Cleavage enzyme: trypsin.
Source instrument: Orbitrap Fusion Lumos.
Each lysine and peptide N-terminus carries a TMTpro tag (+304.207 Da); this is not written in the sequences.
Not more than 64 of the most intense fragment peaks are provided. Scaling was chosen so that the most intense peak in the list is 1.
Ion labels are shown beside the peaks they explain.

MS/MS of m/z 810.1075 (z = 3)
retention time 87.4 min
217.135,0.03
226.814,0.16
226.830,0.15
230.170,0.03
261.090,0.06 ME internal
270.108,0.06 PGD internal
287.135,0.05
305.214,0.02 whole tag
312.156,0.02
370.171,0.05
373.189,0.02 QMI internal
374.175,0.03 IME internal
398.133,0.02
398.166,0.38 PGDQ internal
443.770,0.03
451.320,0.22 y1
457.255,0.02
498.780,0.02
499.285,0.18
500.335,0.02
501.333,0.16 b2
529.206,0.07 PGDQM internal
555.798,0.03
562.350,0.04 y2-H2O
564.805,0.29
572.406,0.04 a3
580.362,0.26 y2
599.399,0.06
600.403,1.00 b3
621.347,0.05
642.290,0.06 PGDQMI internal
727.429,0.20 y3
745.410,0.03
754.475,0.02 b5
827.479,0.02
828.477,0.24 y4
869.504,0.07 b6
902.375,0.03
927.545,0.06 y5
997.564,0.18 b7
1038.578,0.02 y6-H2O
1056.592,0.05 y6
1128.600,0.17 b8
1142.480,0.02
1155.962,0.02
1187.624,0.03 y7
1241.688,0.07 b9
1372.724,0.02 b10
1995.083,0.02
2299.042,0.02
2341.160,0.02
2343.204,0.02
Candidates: {"PVVPGDQMIMEVTFEK": 0.99}
Modifications: only the fixed ones
Monoisotopic mass: 2427.3039 Da
Error: -1.3 ppm
Matched intensity: 72%
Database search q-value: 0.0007